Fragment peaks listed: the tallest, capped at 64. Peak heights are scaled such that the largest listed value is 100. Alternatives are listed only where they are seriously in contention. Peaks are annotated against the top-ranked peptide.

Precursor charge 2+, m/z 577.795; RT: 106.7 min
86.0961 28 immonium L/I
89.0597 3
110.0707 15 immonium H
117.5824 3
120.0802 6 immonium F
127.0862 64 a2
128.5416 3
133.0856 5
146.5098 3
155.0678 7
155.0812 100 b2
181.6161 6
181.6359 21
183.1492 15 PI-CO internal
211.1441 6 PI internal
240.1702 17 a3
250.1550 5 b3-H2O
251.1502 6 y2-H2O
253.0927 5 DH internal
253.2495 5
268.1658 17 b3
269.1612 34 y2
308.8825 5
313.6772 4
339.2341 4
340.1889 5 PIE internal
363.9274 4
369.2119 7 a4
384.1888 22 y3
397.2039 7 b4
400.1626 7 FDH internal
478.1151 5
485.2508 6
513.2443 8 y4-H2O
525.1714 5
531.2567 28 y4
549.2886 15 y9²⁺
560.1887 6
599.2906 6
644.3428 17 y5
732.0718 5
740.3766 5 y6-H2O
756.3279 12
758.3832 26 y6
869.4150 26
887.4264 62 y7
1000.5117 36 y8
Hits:
- GPIENLFDHI | low, 50%
- GPIENLFDHL | low, 50%
Leucine and isoleucine cannot be told apart here.

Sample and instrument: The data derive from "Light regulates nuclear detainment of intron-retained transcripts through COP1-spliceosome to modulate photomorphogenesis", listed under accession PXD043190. Taxonomy: Arabidopsis thaliana. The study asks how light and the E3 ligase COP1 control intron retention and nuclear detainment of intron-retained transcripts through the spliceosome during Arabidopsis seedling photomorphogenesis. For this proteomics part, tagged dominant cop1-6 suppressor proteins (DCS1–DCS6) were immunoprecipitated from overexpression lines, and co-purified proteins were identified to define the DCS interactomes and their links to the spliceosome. Experimental condition: genotype: DCS2 overexpression (YFP tag); treatment: immunoprecipitation bait DCS2 (YFP tag). The digesting enzyme was trypsin. Tandem mass spectra were obtained on Orbitrap Fusion by means of HCD fragmentation.